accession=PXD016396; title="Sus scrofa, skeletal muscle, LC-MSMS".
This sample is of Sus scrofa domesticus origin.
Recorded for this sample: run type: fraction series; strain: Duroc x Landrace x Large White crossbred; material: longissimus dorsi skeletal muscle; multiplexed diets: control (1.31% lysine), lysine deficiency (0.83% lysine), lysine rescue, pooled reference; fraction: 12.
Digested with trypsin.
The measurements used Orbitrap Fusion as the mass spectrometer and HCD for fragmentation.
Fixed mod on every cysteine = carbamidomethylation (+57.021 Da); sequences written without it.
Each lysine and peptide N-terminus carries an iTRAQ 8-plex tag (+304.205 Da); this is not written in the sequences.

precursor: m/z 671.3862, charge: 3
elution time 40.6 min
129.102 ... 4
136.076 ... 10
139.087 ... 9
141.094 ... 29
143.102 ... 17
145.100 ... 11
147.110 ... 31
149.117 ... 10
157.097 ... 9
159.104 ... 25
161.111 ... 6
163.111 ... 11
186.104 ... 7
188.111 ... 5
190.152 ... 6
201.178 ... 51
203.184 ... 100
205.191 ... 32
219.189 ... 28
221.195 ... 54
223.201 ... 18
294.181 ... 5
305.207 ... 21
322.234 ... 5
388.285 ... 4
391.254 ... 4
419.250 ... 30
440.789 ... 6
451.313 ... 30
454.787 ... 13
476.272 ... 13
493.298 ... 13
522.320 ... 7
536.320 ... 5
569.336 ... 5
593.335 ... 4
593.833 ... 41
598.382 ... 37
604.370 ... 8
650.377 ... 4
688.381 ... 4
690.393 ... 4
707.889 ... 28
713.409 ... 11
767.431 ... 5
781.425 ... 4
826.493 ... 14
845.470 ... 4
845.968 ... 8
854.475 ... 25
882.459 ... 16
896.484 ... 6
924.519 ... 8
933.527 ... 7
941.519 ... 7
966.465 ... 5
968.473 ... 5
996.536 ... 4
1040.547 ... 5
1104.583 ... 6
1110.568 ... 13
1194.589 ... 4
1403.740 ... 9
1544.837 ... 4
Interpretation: NGKYDLDFK
How sure: secure
Modified residues: only the fixed ones; Formula: C71[13C]21H146N21[15N]3O25; Calculated monoisotopic mass: 2011.1507 Da; Mass error: -6.9 ppm; Intensity explained: 27%; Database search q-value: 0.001; Measured neutral mass: 2011.137 Da
Matched peaks:
593.833: b5^2
598.382: y2
419.250: b1
451.313: y1
707.889: b7^2
826.493: y4
476.272: b2
454.787: b3^2
713.409: y3
136.076: imm(Y)
941.519: y5
1104.583: y6
536.320: b4^2
391.254: a1
781.425: b8^2
650.377: b6^2